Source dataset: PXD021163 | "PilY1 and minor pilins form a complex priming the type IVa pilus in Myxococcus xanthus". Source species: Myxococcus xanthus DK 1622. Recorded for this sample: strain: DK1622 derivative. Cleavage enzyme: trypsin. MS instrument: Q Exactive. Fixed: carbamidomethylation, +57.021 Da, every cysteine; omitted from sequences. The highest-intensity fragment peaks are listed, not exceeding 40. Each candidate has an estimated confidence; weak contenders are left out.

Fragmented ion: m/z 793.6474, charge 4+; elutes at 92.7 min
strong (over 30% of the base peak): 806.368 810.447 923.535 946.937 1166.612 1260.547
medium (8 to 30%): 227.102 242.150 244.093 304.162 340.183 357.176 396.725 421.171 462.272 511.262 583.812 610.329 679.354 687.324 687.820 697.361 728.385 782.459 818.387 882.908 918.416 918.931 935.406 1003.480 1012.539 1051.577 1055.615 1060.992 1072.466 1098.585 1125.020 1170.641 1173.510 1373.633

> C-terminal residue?
It is arginine (R).

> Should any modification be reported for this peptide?
Nope.

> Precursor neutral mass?
3170.560 Da, i.e. (m/z − 1.00728) × 4.

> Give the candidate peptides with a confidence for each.
RPEQVSLLQDLGAEYVLSTHEPEFEER
Probability: 99%

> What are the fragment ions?
- 227.102: int. PE
- 242.150: int. LQ
- 244.093: int. QD
- 304.162: y2+
- 340.183: b6-H2O++
- 357.176: int. EQV
- 396.725: b7-H2O++
- 421.171: int. GAEY
- 462.272: b8++
- 511.262: b4+
- 583.812: b10++
- 610.329: b5+
- 679.354: b6-H2O+
- 687.324: y11++
- 687.820: y11++ iso1
- 697.361: b6+
- 806.368: y6+
- 810.447: b7+
- 818.387: y13++
- 882.908: y14++
- 918.416: y15++
- 923.535: b8+
- 935.406: y7+
- 946.937: y16++
- 1003.480: y17++
- 1051.577: b9+
- 1060.992: y18++
- 1072.466: y8+
- 1125.020: y19++
- 1166.612: b10+
- 1173.510: y9+
- 1260.547: y10+
- 1373.633: y11+

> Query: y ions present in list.
y2, y6, y7, y8, y9, y10, y11, y13, y14, y15, y16, y17, y18 and y19.

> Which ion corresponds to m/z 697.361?
Ion b6+ is the peak at m/z 697.361: the first 6 residues (RPEQVS), charge 1+.